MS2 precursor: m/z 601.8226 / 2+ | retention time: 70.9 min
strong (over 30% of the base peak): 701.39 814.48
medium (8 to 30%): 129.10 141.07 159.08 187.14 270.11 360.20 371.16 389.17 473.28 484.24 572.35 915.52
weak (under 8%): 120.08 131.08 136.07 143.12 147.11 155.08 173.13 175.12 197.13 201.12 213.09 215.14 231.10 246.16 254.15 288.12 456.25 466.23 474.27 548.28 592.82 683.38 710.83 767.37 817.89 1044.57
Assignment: GTETIEVINAR
P(correct): 99%
Modified residues: none
Chemical formula: C50H87N15O19
Calculated mass: 1201.6303 Da
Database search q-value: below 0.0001
Measured neutral mass: 1201.631 Da
Stretches of unproven order: G1-T2
Annotated peaks:
- 175.12: y1
- 246.16: y2
- 360.20: y3
- 473.28: y4
- 572.35: y5
- 701.39: y6
- 814.48: y7
- 915.52: y8
- 1044.57: y9
- 159.08: b2
- 288.12: b3
- 389.17: b4
- 683.38: y6-H2O
- 141.07: b2-H2O
- 270.11: b3-H2O
- 371.16: b4-H2O
- 484.24: b5-H2O
- 131.08: a2
- 592.82: precursor-H2O++
- 187.14: int(TI-CO)
- 197.13: int(TI-H2O)
- 213.09: int(TE-H2O)
- 215.14: int(TI)
- 231.10: int(TE)

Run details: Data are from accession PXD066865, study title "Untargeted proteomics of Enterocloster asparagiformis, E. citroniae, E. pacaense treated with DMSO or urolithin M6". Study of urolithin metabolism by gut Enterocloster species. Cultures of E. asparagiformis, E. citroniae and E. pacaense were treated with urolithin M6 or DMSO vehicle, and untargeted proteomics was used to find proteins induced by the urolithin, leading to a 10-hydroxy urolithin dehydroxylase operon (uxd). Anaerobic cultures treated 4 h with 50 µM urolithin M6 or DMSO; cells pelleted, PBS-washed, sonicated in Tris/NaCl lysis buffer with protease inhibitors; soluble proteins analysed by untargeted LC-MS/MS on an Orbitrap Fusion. Recorded for this sample: material: cell lysate; treatment: vehicle (DMSO); time: 4 h. The peptides come from proteins digested with trypsin. Acquisition was done on Orbitrap Fusion.